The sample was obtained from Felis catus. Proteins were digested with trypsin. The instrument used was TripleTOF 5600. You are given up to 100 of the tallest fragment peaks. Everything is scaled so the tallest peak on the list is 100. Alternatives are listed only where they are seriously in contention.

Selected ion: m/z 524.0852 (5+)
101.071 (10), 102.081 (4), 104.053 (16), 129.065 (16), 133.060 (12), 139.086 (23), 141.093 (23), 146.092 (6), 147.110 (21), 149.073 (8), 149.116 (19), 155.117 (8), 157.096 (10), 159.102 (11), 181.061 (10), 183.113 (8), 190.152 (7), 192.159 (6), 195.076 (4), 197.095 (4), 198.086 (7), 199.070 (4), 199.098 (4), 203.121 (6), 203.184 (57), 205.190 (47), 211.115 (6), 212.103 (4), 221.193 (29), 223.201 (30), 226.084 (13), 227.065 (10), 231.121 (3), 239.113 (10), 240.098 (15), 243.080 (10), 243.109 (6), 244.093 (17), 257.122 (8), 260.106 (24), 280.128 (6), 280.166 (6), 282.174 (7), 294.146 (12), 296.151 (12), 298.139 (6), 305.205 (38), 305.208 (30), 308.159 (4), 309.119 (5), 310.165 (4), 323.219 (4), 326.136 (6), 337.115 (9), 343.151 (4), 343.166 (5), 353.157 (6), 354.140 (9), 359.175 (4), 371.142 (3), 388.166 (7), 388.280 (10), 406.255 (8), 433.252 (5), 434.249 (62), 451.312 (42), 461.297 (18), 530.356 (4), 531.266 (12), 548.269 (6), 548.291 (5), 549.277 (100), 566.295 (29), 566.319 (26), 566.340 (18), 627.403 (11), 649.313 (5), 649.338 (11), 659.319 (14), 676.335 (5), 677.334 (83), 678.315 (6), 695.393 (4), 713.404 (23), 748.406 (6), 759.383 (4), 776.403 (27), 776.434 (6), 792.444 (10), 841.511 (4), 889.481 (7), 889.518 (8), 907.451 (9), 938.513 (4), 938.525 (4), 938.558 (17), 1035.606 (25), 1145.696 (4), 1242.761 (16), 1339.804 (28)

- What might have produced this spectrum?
  1. [+304.2054]-EDQVMQQNPPK[+304.2054]FDK[+304.2054]	secure

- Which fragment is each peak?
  [(101.071, "Imm-Q"), (104.053, "Imm-M"), (305.208, "whole tag"), (406.255, "a1+"), (434.249, "b1+"), (451.312, "y1+"), (531.266, "b2-H2O+"), (549.277, "b2+"), (566.340, "y2+"), (627.403, "internal PPK[+304.2054]"), (649.338, "a3+"), (659.319, "b3-H2O+"), (677.334, "b3+"), (695.393, "y3-H2O+"), (713.404, "y3+"), (748.406, "a4+"), (759.383, "b4-NH3+"), (776.403, "b4+"), (792.444, "internal PK[+304.2054]FD"), (907.451, "b5+"), (1145.696, "y4+"), (1242.761, "y5+"), (1339.804, "y6+")]

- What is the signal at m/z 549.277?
  m/z 549.277 is assigned as b2+, that is, the first 2 residues (ED), charge 1+.